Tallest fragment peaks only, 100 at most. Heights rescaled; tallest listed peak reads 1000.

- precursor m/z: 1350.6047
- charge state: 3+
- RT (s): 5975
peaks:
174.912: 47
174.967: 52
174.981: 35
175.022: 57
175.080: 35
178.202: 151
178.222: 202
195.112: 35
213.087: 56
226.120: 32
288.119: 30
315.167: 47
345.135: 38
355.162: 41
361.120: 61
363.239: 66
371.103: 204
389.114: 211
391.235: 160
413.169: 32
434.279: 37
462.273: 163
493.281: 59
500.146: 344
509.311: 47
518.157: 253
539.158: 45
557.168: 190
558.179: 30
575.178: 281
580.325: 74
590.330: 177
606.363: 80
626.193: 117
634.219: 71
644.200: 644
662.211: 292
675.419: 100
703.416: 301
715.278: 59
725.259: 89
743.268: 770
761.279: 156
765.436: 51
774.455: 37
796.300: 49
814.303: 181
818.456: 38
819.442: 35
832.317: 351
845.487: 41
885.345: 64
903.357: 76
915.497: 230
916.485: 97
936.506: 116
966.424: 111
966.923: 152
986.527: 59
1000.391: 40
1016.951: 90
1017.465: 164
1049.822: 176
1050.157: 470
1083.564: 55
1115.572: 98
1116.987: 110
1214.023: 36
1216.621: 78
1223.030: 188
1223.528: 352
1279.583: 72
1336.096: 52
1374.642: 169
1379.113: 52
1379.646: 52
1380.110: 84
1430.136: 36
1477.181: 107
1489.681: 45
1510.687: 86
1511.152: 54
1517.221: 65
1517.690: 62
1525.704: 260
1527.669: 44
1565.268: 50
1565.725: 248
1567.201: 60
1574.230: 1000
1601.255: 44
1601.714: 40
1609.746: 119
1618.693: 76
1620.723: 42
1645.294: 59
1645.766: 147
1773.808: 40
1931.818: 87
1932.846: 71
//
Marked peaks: {"195.112": "PP internal", "213.087": "PD internal", "288.119": "GTE internal", "315.167": "GSVA internal", "361.120": "a4", "371.103": "b4-H2O", "389.114": "b4", "391.235": "PPPV internal", "413.169": "PDAE internal", "462.273": "PPPVA internal", "493.281": "PPVAQ internal", "500.146": "b5-H2O", "509.311": "PVAQL internal", "518.157": "b5", "557.168": "b6-H2O", "575.178": "b6", "580.325": "y5", "590.330": "PPPVAQ internal", "606.363": "PPVAQL internal", "634.219": "a7", "644.200": "b7-H2O", "662.211": "b7", "743.268": "b8-H2O", "761.279": "b8", "765.436": "y7", "814.303": "b9-H2O", "832.317": "b9", "885.345": "b10-H2O", "903.357": "b10", "936.506": "y9", "966.424": "y17²⁺", "966.923": "y17²⁺ iso1", "1000.391": "b11", "1016.951": "y18²⁺", "1083.564": "y10", "1116.987": "y20²⁺", "1214.023": "y22-H2O²⁺", "1223.030": "y22²⁺", "1223.528": "y22²⁺ iso1", "1279.583": "y23²⁺", "1374.642": "y12", "1379.113": "y25²⁺", "1477.181": "y27²⁺", "1489.681": "y13", "1525.704": "y28²⁺", "1565.725": "y29-NH3²⁺", "1574.230": "y29²⁺", "1601.255": "y30-NH3²⁺", "1601.714": "y14-NH3", "1609.746": "y30²⁺", "1618.693": "y14", "1645.294": "y31²⁺", "1931.818": "y17"}
Assignment: C(+39.99)SGTEGSVAAPPPVAQLPDAETPSEEDC(+57.02)MFGNGKGYRGK
Estimated confidence: 70%
Other possibilities: something unlisted (prob. 30%)
Observed mass: 4048.792 Da

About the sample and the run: Taxon: Macaca mulatta. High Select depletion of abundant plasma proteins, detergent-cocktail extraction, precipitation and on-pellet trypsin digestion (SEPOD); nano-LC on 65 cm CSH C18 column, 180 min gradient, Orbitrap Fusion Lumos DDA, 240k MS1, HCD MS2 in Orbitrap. Recorded for this sample: material: depleted plasma; health: cortical injury of primary motor cortex; time: 14 days after injury (before second infusion). The peptides come from proteins digested with trypsin. Instrument: Orbitrap Fusion Lumos; fragmentation: HCD.